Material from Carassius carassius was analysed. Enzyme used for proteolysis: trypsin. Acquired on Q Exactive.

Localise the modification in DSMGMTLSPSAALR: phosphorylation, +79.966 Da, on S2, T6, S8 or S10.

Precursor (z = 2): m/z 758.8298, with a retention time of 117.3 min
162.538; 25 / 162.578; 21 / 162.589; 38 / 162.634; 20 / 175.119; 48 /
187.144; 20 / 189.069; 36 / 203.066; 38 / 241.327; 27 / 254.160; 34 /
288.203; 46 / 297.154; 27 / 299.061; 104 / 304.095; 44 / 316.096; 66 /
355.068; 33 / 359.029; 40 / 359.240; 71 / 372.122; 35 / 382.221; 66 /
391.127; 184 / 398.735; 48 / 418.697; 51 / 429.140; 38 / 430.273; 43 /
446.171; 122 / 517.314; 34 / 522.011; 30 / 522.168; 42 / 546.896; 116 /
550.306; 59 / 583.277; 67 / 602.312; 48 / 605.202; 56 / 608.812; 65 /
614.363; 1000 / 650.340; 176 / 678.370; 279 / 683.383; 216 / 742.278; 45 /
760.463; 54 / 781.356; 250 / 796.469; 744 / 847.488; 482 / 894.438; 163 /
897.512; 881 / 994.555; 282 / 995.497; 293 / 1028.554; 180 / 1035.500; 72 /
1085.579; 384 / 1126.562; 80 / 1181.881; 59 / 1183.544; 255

For y7 at 781.356 and y8 at 894.438, S8 gives a match and placement on T6 gives none. S8 accounts for y5 at 517.314 and y6 at 614.363, which S10 cannot do. Modification at S8 explains y7 at 781.356, y9 at 995.497 and y11 at 1183.544; modification at S2 does not. Result: site S8, DSMGMTLS[Phospho]PSAALR.

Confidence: confident
Matched peaks:
175.119  y1
189.069  MG internal
203.066  b2
288.203  y2
316.096  b3-H2O
359.240  y3
391.127  b4
398.735  y8-H3PO4 2+
430.273  y4
517.314  y5
522.168  b5
583.277  y11-H2O 2+
605.202  b6-H2O
608.812  y12-H3PO4 2+
614.363  y6
683.383  y7-H3PO4
781.356  y7
796.469  y8-H3PO4
894.438  y8
897.512  y9-H3PO4
995.497  y9
1028.554  y10-H3PO4
1085.579  y11-H3PO4
1183.544  y11